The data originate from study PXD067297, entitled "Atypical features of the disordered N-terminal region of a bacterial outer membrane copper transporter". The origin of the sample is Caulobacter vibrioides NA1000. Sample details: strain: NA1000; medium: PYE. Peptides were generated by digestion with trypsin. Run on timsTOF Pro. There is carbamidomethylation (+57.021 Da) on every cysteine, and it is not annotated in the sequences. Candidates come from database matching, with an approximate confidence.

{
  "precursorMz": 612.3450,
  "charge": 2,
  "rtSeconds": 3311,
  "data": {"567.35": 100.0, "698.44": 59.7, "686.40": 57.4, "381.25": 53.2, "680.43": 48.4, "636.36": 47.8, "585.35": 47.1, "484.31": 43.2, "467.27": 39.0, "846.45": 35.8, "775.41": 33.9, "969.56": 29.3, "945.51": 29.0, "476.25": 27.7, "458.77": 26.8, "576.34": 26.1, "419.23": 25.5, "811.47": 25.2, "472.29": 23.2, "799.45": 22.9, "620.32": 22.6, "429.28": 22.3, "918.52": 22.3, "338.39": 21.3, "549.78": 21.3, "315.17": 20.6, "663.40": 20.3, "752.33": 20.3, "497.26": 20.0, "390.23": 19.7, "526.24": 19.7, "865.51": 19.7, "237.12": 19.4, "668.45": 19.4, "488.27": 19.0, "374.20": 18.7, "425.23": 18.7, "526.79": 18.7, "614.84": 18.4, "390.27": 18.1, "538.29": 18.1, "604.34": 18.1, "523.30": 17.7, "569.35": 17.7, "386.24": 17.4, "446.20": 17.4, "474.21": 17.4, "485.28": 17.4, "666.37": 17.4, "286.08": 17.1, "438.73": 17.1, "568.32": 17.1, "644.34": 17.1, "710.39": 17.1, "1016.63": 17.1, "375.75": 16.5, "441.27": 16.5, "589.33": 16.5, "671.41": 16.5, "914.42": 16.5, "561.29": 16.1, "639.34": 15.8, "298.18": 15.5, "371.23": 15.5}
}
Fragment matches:
- 237.12: y2+
- 526.24: y5+
- 639.34: y6+
- 484.31: b5+
- 585.35: b6+
- 698.44: b7+
- 567.35: b6-H2O+
- 680.43: b7-H2O+
- 969.56: b10-H2O+
- 371.23: int TGLV
First choice: LTGLVTLTTSAF
How sure: 60%
Measured neutral mass: 1222.675 Da